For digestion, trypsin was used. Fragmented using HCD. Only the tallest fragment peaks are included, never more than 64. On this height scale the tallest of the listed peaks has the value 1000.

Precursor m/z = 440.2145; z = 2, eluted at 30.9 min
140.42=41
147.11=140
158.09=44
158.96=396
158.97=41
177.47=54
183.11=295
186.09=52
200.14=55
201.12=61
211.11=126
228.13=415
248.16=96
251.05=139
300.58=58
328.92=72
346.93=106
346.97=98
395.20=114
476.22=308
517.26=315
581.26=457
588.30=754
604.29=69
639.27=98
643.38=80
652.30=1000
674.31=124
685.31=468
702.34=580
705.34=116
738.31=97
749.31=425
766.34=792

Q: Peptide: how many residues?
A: It contains 8 residues.

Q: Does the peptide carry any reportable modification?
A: Yes, as follows: oxidation on M6.

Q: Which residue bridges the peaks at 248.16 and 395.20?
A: The step is 147.04; methionine (M) with oxidation has residue mass 147.04 and matches it.

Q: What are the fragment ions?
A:
147.11 → y1 +K
248.16 → y2 +T
395.20 → y3 +M[+15.9949]
581.26 → y5 +GE
652.30 → y6 +A
766.34 → y7 +N
228.13 → b2 +IN
517.26 → y5-CH4SO
588.30 → y6-CH4SO
702.34 → y7-CH4SO
749.31 → y7-NH3
211.11 → b2-NH3
200.14 → a2
158.09 → NA-CO internal
186.09 → NA internal

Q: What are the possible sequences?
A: INAGEM[+15.9949]TK
Match probability: 0.99

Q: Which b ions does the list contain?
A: b2.

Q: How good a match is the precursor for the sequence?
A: With a calculated m/z of 440.2157, the error comes to -2.6 ppm.

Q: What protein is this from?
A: Uncharacterized protein (B9G79_13275, A0A1Z3NAL6, Bdellovibrio bacteriovorus), residues 21 to 28.